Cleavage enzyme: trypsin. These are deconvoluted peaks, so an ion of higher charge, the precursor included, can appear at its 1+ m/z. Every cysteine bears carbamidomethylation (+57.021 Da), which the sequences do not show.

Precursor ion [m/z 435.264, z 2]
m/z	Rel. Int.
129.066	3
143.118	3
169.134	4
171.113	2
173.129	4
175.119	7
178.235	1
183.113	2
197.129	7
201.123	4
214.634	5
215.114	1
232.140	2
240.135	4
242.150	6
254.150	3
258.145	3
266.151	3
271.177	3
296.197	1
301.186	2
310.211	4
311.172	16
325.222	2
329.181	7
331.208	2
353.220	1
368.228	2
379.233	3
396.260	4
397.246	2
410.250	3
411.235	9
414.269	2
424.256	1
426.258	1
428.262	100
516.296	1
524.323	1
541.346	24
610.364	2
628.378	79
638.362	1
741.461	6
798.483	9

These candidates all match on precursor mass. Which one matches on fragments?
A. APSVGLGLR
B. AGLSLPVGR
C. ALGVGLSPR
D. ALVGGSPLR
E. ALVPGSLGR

The answer is B, AGLSLPVGR. The b and y ions that match come to 2 for A, 13 for B, 4 for C, 2 for D and 3 for E.

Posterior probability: 0.99
Fragment annotation: 428.262 y4 | 628.378 y6 | 541.346 y5 | 311.172 b4-H2O | 411.235 y4-NH3 | 798.483 y8 | 329.181 b4 | 197.129 int PV | 175.119 y1 | 242.150 b3 | 741.461 y7 | 214.634 y4 2+ | 201.123 int LS | 173.129 int LS-CO | 169.134 int PV-CO | 310.211 int LPV | 240.135 int GLS-H2O | 258.145 int GLS | 410.250 y4-H2O | 143.118 int GL-CO | 254.150 int PVG | 271.177 y5 2+ | 129.066 b2 | 331.208 y3 | 610.364 y6-H2O | 183.113 int LS-H2O | 397.246 int SLPV | 232.140 y2 | 171.113 int GL | 301.186 a4 | 424.256 b5-H2O | 215.114 y2-NH3 | 524.323 y5-NH3 | 426.258 parent-H2O 2+